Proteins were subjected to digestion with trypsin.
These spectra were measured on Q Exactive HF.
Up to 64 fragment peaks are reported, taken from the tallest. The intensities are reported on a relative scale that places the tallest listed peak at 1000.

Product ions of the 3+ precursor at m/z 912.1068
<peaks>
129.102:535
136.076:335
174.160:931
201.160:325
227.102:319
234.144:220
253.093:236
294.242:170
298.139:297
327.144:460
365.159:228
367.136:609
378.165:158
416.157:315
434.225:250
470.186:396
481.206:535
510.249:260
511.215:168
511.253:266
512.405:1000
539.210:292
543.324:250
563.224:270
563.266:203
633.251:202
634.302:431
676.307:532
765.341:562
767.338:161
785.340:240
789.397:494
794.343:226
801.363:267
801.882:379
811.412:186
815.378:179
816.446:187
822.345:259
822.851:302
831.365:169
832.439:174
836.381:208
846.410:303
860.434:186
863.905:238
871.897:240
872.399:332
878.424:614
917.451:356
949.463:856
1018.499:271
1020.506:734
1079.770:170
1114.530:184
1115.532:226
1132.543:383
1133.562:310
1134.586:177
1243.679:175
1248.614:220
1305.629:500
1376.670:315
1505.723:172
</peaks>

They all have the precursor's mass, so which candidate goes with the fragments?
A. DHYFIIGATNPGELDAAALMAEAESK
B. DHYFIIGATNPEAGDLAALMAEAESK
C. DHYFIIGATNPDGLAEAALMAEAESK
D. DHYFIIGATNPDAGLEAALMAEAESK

Candidate B, DHYFIIGATNPEAGDLAALMAEAESK.

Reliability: near certain, 99%
Peak assignments:
- 129.102: y1-H2O+
- 136.076: immonium Y
- 227.102: int. PE
- 234.144: y2+
- 253.093: b2+
- 298.139: int. PEA
- 416.157: b3+
- 434.225: y4+
- 470.186: int. PEAGD
- 563.224: b4+
- 563.266: y5+
- 634.302: y6+
- 676.307: b5+
- 765.341: y7+
- 789.397: b6+
- 801.363: b15++
- 801.882: y16++
- 846.410: b7+
- 878.424: y8+
- 917.451: b8+
- 949.463: y9+
- 1018.499: b9+
- 1020.506: y10+
- 1114.530: b10-H2O+
- 1115.532: b10-H2O+ isotope
- 1132.543: b10+
- 1248.614: y12+
- 1305.629: y13+
- 1376.670: y14+
- 1505.723: y15+